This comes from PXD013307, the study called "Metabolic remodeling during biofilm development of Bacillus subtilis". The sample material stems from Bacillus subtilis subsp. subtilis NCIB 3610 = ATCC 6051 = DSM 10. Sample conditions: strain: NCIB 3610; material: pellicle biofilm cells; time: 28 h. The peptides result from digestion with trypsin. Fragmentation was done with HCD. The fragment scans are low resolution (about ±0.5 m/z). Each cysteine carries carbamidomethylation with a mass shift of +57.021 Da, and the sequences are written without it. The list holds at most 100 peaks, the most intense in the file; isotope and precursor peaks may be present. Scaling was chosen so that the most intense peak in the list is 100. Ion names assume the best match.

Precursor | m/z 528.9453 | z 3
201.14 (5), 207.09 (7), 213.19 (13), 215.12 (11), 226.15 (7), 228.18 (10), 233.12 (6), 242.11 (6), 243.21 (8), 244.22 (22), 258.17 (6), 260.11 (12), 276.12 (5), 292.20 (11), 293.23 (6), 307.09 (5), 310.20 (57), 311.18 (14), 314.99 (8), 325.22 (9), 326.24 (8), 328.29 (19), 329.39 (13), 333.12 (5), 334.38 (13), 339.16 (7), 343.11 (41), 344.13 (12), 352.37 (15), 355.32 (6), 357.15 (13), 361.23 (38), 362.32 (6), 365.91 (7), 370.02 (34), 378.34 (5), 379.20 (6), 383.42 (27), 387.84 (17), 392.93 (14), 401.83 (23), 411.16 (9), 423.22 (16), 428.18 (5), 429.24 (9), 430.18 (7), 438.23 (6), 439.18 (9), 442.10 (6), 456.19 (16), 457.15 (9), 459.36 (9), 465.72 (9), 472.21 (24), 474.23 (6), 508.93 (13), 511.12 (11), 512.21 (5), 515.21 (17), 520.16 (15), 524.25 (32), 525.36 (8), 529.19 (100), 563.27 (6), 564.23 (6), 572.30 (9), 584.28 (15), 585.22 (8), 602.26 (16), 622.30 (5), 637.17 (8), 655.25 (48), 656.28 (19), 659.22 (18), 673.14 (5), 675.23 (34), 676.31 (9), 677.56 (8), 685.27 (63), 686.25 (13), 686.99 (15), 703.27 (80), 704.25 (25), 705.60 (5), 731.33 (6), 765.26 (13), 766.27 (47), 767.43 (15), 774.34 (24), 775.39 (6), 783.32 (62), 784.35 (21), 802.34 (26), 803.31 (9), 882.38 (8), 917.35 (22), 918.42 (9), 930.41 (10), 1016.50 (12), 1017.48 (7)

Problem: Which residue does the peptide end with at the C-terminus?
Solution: K, that is, lysine.

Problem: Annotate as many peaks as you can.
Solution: y2 +YK (310.20); y3 +I (423.22); y4 +T (524.25); y5 +M (655.25); y5++ (328.29); y6 +Q (783.32); y7 +V (882.38); y10++ +GST (564.23); b3 +GFR (361.23); b5 +PG (515.21); b5++ (258.17); b6 +S (602.26); b7 +T (703.27); b7++ (352.37); b8 +V (802.34); b8++ (401.83); b9 +Q (930.41); b9++ (465.72); y6-NH3 (766.27); b7-H2O (685.27); a3 (333.12); b3-H2O or b7-H2O++ (343.11); b3 isotope (362.32); y4 isotope (525.36); y5 isotope (656.28); b7-H2O isotope (686.25); b7 isotope (704.25); y6-NH3 isotope (767.43); b8 isotope (803.31)

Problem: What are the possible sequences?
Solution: GFRPGSTVQMTIYK (firm)

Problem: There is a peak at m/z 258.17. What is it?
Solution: The ion b5++ accounts for m/z 258.17: the first 5 residues (GFRPG), charge 2+.

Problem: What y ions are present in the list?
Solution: y2, y3, y4, y5, y6, y7 and y10.

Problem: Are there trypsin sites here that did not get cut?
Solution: No missed cleavages.

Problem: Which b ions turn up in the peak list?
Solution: b3, b5, b6, b7, b8 and b9.